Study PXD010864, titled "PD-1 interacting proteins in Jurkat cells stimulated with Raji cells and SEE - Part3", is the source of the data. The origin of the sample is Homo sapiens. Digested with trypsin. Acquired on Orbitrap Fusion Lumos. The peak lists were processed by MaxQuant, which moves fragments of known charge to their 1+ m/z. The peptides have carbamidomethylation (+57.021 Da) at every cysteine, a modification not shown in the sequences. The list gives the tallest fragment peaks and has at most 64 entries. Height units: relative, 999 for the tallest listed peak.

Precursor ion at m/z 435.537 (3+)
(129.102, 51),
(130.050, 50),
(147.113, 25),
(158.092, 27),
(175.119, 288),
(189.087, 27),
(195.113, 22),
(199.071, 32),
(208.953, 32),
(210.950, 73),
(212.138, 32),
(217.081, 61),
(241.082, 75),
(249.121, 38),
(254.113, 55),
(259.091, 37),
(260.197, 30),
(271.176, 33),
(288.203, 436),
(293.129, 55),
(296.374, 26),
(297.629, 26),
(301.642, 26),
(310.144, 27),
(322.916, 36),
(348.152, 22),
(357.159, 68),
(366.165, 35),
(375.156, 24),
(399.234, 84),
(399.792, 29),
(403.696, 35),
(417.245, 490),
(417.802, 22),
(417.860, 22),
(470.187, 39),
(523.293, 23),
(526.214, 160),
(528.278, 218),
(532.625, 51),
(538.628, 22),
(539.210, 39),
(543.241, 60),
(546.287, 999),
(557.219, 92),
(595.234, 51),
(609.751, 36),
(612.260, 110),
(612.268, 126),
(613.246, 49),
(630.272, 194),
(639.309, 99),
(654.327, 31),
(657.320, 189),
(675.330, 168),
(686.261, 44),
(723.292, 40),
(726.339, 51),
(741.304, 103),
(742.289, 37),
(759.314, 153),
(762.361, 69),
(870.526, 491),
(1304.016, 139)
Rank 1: (+27.99)-TKENEEELER [0.35]; else T(+27.99)KENEEELER [0.35]; else (+27.99)-TKENEEEELR [0.20]; else none of these [0.10]
Neutral mass: 1303.589 Da
Peak identities for the leading candidate:
- 130.050: b1
- 158.092: y1-NH3
- 175.119: y1
- 241.082: int EE-H2O
- 259.091: int EE
- 399.234: y3-H2O
- 417.245: y3
- 528.278: y4-H2O
- 546.287: y4
- 612.260: b5-H2O
- 613.246: b5-NH3
- 630.272: b5
- 657.320: y5-H2O
- 675.330: y5
- 741.304: b6-H2O
- 742.289: b6-NH3
- 759.314: b6